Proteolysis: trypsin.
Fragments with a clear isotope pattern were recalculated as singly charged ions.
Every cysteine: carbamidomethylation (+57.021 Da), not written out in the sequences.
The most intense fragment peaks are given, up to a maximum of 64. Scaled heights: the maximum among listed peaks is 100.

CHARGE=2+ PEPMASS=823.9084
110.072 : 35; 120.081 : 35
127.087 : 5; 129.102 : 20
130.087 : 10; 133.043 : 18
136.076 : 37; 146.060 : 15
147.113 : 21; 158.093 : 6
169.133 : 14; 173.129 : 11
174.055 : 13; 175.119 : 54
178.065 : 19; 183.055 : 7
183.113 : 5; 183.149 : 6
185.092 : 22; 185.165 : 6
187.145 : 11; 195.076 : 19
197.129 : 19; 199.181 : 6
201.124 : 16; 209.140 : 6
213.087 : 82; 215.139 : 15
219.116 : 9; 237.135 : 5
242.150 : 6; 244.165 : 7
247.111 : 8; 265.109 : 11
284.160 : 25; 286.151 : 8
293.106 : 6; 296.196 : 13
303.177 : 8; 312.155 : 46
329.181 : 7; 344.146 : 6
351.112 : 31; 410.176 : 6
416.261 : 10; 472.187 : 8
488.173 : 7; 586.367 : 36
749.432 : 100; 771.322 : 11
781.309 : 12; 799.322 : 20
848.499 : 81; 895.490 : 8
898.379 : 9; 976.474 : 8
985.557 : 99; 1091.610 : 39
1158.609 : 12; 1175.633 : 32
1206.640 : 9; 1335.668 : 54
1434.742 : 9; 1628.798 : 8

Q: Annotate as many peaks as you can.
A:
749.43 y6
985.56 y8
848.50 y7
175.12 y1
136.08 imm(Y)
586.37 y5
110.07 imm(H)
284.16 b3
185.09 b2
799.32 b6
197.13 internal PV
133.04 imm(C(cam))
169.13 internal PV-28
781.31 b6-18
771.32 a6
416.26 y3
898.38 b7
303.18 y2
286.15 y2-17
242.15 internal LQ
158.09 y1-17
209.14 internal HV-28
237.14 internal HV

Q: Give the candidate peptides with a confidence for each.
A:
  SPVCW[Dioxidation]HVYGLLQR (confidence 90%)

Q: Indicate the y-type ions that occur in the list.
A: y1, y2, y3, y5, y6, y7 and y8.